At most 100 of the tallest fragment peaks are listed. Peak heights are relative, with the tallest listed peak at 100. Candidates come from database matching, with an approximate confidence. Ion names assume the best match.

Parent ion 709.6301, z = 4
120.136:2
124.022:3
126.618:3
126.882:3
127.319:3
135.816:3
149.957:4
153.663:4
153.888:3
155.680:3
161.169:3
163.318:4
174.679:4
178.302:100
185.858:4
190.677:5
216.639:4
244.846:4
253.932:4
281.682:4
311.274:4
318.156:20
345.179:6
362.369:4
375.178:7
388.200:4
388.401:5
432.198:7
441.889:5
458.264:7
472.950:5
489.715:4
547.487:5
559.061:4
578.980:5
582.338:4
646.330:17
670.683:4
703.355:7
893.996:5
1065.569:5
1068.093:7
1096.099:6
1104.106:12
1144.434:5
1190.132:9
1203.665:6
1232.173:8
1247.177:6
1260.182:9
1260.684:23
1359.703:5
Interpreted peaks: 345.179 is z2 +WR, 458.264 is z3 +I, 1096.099 is z20^2, 1260.182 is z24^2, 318.156 is c2 +HY, 375.178 is c3 +G, 432.198 is c4 +G, 646.330 is c6 +LT, 703.355 is c7 +G, 1359.703 is c13, 1190.132 is c23^2, 1260.684 is z24^2 13C
Potential peptides: {"HYGGLTGLNKAETAAKHGEAQVKIWR": "90%"}
Modified residues: none
Chemical formula: C126H199N39O36
Share of listed intensity explained: 31%
Cleavages seen: 8 of 25
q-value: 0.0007
Observed mass: 2834.491 Da

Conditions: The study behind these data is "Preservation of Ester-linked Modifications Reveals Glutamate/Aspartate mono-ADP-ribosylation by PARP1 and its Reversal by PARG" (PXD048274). In terms of species, the sample is from Homo sapiens. Sample details: strain: U2OS; material: cells; genotype: HPF1 knockout; treatment: hydrogen peroxide; dose: 2 mM; time: 10 min; extract: whole cell lysate, mono-ADP-ribose peptide enrichment. The proteins underwent trypsin digestion. Tandem mass spectra were obtained on Orbitrap Fusion Lumos by means of ETD fragmentation.